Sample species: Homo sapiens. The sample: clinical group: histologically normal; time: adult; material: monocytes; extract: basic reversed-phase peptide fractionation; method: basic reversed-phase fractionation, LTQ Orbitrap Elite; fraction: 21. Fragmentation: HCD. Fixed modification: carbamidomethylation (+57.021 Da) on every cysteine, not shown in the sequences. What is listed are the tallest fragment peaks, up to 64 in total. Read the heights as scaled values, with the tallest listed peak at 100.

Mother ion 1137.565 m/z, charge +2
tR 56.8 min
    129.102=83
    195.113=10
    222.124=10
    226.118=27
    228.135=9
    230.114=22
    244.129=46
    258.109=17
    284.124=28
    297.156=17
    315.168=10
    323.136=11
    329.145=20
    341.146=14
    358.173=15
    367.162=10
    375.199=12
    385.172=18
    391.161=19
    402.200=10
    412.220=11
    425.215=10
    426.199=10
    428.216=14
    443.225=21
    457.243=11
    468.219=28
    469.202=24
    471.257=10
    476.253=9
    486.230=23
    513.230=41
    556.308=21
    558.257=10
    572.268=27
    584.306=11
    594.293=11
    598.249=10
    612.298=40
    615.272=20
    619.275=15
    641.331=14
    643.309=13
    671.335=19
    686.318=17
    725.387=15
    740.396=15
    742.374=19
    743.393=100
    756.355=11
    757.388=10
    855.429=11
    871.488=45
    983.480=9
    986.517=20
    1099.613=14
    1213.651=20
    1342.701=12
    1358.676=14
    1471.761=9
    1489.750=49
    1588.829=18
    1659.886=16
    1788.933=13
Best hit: [Carbamyl]-ADKQEAVFENLDKPGETQVI
Assignment confidence: 95%
Modifications: carbamylation on the N-terminus
Elemental formula: C98H156N26O36
Matched intensity: 55%
Taxon: Homo sapiens
Precursor neutral mass: 2273.115 Da
Residues the ladder does not order: A1-K3, P14-I20
Matched peaks: 284.124 (int. PGE), 329.145 (int. QEA), 341.146 (b(3)-NH3), 358.173 (b(3)), 385.172 (int. PGET), 391.161 (int. FEN), 412.220 (int. KPGE), 428.216 (int. QEAV), 457.243 (int. KQEA), 468.219 (b(4)-H2O), 469.202 (b(4)-NH3), 471.257 (int. NLDK), 486.230 (b(4)), 513.230 (int. PGETQ), 598.249 (b(5)-NH3), 612.298 (int. PGETQV), 615.272 (b(5)), 686.318 (b(6)), 725.387 (y(7)-H2O), 743.393 (y(7)), 871.488 (y(8)), 986.517 (y(9)), 1099.613 (y(10)), 1213.651 (y(11)), 1342.701 (y(12)), 1471.761 (y(13)-H2O), 1489.750 (y(13)), 1588.829 (y(14)), 1659.886 (y(15)), 1788.933 (y(16))